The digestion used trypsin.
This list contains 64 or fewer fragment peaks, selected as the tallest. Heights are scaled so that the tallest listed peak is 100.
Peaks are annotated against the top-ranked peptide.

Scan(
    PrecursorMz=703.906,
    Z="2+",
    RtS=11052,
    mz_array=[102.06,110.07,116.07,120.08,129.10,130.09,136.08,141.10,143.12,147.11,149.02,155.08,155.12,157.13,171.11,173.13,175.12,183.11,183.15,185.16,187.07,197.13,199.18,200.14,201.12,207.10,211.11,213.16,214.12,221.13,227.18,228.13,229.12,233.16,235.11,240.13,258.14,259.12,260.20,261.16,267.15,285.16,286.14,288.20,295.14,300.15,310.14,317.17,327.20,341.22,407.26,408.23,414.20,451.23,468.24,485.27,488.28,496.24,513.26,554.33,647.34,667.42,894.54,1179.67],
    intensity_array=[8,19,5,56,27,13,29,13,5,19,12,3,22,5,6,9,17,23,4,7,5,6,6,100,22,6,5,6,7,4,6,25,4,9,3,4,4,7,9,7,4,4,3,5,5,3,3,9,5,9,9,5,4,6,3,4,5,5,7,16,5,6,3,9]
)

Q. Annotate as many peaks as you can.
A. 147.11 = y1 +K, 260.20 = y2 +I, 407.26 = y3 +F, 554.33 = y4 +F, 667.42 = y5 +L, 894.54 = y7 +NL, 1179.67 = y10 +GEV, 228.13 = b2 +NI, 285.16 = b3 +G, 414.20 = b4 +E, 513.26 = b5 +V, 129.10 = y1-H2O, 130.09 = y1-NH3, 211.11 = b2-NH3, 267.15 = b3-H2O, 496.24 = b5-NH3, 200.14 = a2, 485.27 = a5, 143.12 = internal-IG-CO, 171.11 = internal-IG, 187.07 = internal-GE, 199.18 = internal-LL-CO, 201.12 = internal-EV-CO, 214.12 = internal-VN, 227.18 = internal-LL, 229.12 = internal-EV, 233.16 = internal-LF-CO, 261.16 = internal-LF, 286.14 = internal-GEV, 295.14 = internal-FF, 300.15 = internal-IGE, 327.20 = internal-VNL, 341.22 = internal-NLL, 408.23 = internal-LFF, 102.06 = immonium E, 120.08 = immonium F

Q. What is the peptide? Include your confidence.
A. NIGEVNLLFFIK
Probability: 99%

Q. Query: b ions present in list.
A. b2, b3, b4 and b5.

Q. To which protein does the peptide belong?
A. Sugar nucleotide epimerase related (A0A5K4EB17), residues 64 to 75; the same sequence is also encoded elsewhere (other genes: 1).